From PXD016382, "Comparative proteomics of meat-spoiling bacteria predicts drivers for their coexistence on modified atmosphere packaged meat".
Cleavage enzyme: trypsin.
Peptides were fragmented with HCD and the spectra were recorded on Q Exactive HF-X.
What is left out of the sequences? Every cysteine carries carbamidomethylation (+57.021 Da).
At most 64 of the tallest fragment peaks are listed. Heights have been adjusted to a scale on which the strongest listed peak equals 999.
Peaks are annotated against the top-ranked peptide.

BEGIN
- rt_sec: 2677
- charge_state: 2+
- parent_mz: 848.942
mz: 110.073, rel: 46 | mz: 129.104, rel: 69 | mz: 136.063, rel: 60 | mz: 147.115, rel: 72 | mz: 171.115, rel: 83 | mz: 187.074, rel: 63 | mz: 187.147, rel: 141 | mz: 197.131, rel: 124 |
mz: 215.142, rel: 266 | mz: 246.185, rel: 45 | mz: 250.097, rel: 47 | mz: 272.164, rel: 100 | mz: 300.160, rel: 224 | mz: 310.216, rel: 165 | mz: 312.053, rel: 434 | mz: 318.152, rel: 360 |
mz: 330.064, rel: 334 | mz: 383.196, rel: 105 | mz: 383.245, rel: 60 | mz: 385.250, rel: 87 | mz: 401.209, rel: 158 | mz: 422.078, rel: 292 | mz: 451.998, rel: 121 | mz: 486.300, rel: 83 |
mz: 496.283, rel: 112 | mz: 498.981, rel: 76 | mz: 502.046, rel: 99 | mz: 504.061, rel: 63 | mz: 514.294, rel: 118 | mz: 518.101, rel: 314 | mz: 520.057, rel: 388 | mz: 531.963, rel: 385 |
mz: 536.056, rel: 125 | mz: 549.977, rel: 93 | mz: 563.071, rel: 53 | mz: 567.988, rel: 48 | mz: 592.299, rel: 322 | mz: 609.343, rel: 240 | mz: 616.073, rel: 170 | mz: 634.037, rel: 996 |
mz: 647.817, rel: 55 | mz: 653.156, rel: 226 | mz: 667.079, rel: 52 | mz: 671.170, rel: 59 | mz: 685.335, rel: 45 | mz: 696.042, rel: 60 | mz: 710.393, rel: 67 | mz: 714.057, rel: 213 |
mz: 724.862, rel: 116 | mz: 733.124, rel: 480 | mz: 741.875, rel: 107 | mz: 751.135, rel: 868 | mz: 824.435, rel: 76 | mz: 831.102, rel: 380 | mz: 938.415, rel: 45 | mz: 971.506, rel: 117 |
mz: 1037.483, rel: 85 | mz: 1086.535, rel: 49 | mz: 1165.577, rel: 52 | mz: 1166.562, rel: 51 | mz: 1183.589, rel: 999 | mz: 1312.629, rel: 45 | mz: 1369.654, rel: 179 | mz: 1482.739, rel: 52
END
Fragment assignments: {"147.12": "y1 +K", "246.19": "y2 +V", "383.25": "y3 +H", "609.34": "y5 +PE", "710.39": "y6 +T", "824.44": "y7 +N", "971.51": "y8 +F", "1086.54": "y9 +D", "1183.59": "y10 +P", "592.30": "y10^2+", "1312.63": "y11 +E", "1369.65": "y12 +G", "685.34": "y12^2+", "1482.74": "y13 +L", "741.88": "y13^2+", "215.14": "b2 +LT", "385.25": "b4 +LG", "514.29": "b5 +E", "129.10": "y1-18", "1165.58": "y10-18", "1166.56": "y10-17", "647.82": "y11-18^2+", "197.13": "b2-18", "310.22": "b3-18", "496.28": "b5-18", "187.15": "a2", "486.30": "a5", "272.16": "internal-TLG", "300.16": "internal-LGE", "401.21": "internal-TLGE", "110.07": "H immonium"}
Call: LTLGEPDFNTPEHVK, probability 0.99
Mods: none
Chemical formula: C76H117N19O25
Calculated mass: 1695.8468 Da
Intensity explained: 37%
Bonds covered: 12 of 14
Measured neutral mass: 1695.869 Da